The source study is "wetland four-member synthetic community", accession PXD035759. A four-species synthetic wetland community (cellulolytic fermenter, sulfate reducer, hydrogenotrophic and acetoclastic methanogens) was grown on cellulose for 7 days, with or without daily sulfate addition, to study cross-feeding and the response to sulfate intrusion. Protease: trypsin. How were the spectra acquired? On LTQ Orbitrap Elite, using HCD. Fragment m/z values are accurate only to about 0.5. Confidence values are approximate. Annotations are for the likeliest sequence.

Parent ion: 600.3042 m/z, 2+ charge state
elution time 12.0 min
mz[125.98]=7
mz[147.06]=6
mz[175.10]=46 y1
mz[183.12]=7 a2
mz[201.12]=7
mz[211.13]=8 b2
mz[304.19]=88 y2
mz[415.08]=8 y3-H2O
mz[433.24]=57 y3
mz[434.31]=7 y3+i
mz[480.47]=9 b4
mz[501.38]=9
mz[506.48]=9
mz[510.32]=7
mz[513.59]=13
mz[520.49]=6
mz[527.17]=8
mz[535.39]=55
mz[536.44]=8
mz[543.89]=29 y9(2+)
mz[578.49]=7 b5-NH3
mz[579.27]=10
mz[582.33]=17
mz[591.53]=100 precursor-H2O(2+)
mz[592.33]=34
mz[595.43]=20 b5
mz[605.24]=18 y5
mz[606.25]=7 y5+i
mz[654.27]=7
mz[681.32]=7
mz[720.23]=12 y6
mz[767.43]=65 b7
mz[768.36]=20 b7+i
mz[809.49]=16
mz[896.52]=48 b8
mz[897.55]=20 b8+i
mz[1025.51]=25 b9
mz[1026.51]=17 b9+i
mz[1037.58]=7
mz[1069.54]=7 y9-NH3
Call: IPLRDGDEER - firm
PTMs: none
Precursor error: -0.3 ppm
Share of listed intensity explained: 73%
Bonds covered: 7 of 9
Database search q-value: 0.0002
Protein match: Phage-associated protein (Ccel_3065, B8I925)
Taxon: Ruminiclostridium cellulolyticum
Observed mass: 1198.594 Da
Order not shown by the fragments: L3-R4, G6-D7